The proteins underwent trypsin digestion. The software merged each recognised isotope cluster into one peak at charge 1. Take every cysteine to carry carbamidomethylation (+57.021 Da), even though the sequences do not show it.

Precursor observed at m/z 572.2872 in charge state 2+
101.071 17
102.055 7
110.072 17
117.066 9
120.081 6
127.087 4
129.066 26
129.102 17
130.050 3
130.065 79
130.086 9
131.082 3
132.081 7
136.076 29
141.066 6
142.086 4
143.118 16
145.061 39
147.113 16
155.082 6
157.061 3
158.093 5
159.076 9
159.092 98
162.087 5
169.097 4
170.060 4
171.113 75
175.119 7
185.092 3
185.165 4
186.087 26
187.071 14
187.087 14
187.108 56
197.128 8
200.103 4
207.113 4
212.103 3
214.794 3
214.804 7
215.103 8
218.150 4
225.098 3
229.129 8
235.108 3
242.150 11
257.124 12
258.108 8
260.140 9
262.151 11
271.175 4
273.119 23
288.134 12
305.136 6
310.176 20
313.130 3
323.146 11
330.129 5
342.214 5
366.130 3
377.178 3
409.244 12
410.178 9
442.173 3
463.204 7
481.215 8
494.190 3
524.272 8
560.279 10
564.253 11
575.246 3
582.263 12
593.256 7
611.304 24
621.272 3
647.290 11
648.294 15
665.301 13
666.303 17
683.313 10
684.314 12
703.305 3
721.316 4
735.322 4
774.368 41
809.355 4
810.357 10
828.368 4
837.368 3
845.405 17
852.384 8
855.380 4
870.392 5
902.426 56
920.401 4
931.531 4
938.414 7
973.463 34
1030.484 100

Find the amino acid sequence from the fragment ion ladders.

For the precursor at m/z 572.2872 in charge state 2+, the neutral mass is 1142.560 Da.

Beginning at water plus a proton (19.018), read the y ions from the C-terminus:
y1 147.113: +128.095 = K
y2 310.176: +163.063 = Y
y3 409.244: +99.068 = V
y4 524.272: +115.028 = D
y5 611.304: +87.032 = S
y6 774.368: +163.064 = Y
y7 845.405: +71.037 = A
y8 902.426: +57.021 = G
y9 973.463: +71.037 = A
y10 1030.484: +57.021 = G
Last y -> MH+ (whole peptide): 113.08 = L/I

b series, N-terminal end first, starting from the mass of a proton (1.007):
b2 171.113: +170.106 = a mass that would fit A + V, or G + L/I
b3 242.150: +71.037 = A

The assignment is IGAGAYSDVYK, and calculation gives its mass as 1142.561 Da. The steps do not tell L from I, so the letters chosen there are not shown by the ladders.

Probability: 99%
Assignments: 129.10: y1-H2O, 130.09: y1-NH3, 136.08: Y immonium, 143.12: a2, 147.11: y1, 171.11: b2, 186.09: int. GAG, 200.10: int. AGA, 242.15: b3, 257.12: int. GAGA, 310.18: y2, 366.13: int. YSD, 409.24: y3, 524.27: y4, 611.30: y5, 774.37: y6, 845.41: y7, 902.43: y8, 973.46: y9, 1030.48: y10